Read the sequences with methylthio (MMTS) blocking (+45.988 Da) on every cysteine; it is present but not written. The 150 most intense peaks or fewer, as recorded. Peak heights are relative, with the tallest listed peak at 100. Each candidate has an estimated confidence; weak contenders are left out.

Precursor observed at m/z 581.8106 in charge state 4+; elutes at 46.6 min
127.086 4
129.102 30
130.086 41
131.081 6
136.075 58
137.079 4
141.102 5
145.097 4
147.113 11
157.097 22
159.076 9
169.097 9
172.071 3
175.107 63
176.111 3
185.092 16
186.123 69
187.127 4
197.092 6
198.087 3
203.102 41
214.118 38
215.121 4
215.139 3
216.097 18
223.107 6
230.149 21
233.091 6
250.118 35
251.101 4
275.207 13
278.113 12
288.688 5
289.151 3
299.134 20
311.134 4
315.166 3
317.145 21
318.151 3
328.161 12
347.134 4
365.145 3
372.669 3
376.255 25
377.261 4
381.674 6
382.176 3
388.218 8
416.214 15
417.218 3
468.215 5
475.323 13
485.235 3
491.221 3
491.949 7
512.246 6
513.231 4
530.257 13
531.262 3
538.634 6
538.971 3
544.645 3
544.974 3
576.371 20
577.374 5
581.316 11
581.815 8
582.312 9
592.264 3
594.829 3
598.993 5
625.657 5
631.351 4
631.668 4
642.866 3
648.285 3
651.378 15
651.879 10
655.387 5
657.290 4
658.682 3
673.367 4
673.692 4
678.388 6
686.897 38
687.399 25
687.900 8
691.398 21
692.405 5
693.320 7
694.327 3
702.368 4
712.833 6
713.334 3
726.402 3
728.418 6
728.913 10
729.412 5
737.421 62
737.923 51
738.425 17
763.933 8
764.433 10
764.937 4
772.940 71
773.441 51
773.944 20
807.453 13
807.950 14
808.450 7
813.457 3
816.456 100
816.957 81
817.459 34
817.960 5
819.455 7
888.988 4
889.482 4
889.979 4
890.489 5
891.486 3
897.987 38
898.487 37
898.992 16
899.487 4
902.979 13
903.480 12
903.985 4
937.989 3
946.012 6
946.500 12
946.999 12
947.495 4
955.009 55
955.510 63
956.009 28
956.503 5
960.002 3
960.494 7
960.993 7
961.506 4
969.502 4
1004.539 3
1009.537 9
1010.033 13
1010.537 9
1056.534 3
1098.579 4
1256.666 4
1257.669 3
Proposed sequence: TTNVNYSATALRAAAQDTVTKK
Confidence: almost certain
PTMs: none
Elemental formula: C98H166N30O35
Calculated monoisotopic mass: 2323.2132 Da
Precursor neutral mass: 2323.213 Da
Fragment annotation: y1-H2O 129.10 | y1-NH3 130.09 | internal-SA-CO 131.08 | imm. Y 136.08 | imm. Y isotope 137.08 | y1 147.11 | internal-SA 159.08 | a2 175.11 | a2 isotope 176.11 | b2-H2O 185.09 | internal-NV-CO 186.12 | internal-NV-CO isotope 187.13 | internal-TN-H2O 198.09 | b2 203.10 | internal-NV 214.12 | internal-NV isotope 215.12 | internal-TN 216.10 | internal-YS-CO 223.11 | internal-TK 230.15 | internal-YS-H2O 233.09 | internal-NY-CO 250.12 | internal-YS 251.10 | y2 275.21 | internal-NY 278.11 | y5(2+) 288.69 | a3 289.15 | b3-H2O 299.13 | internal-TNV 315.17 | b3 317.15 | b3 isotope 318.15 | internal-NVN 328.16 | internal-NYS-H2O 347.13 | internal-NYS 365.15 | y3 376.26 | y3 isotope 377.26 | a4 388.22 | b4 416.21 | b4 isotope 417.22 | y4 475.32 | internal-NVNY 491.22 | y14(3+) 491.95 | b5-H2O 512.25 | b5-NH3 513.23 | b5 530.26 | b5 isotope 531.26 | y16(3+) 544.65 | y16(3+) isotope 544.97 | y5 576.37 | y5 isotope 577.37 | y17(3+) 598.99 | y12-NH3(2+) 642.87 | y12(2+) 651.38 | y12(2+) isotope 651.88 | y13-NH3(2+) 678.39 | y13(2+) 686.90 | y13(2+) isotope 687.40 | y13(2+) 2nd isotope 687.90 | y6 691.40 | y6 isotope 692.41 | b6 693.32 | b6 isotope 694.33 | y14-H2O(2+) 728.42 | y14-NH3(2+) 728.91 | y14-NH3(2+) isotope 729.41 | y14(2+) 737.42 | y14(2+) isotope 737.92 | y14(2+) 2nd isotope 738.43 | y15-H2O(2+) 763.93 | y15-NH3(2+) 764.43 | y15-NH3(2+) isotope 764.94 | y15(2+) 772.94 | y15(2+) isotope 773.44 | y15(2+) 2nd isotope 773.94 | y16-H2O(2+) 807.45 | y16-NH3(2+) 807.95 | y16-NH3(2+) isotope 808.45 | y16(2+) 816.46 | y16(2+) isotope 816.96 | y16(2+) 2nd isotope 817.46 | y16(2+) 3rd isotope 817.96 | y7 819.46 | y17-H2O(2+) 888.99 | y17-H2O(2+) isotope 889.48 | y17-H2O(2+) 2nd isotope 889.98 | y17-H2O(2+) 3rd isotope 890.49 | y17(2+) 897.99 | y17(2+) isotope 898.49 | y17(2+) 2nd isotope 898.99 | y17(2+) 3rd isotope 899.49 | y18-H2O(2+) 946.01 | y18-NH3(2+) 946.50 | y18-NH3(2+) isotope 947.00 | y18-NH3(2+) 2nd isotope 947.50 | y18(2+) 955.01 | y18(2+) isotope 955.51 | y18(2+) 2nd isotope 956.01 | y18(2+) 3rd isotope 956.50 | y19(2+) 1004.54

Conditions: Protease: trypsin. Ions fragmented via HCD.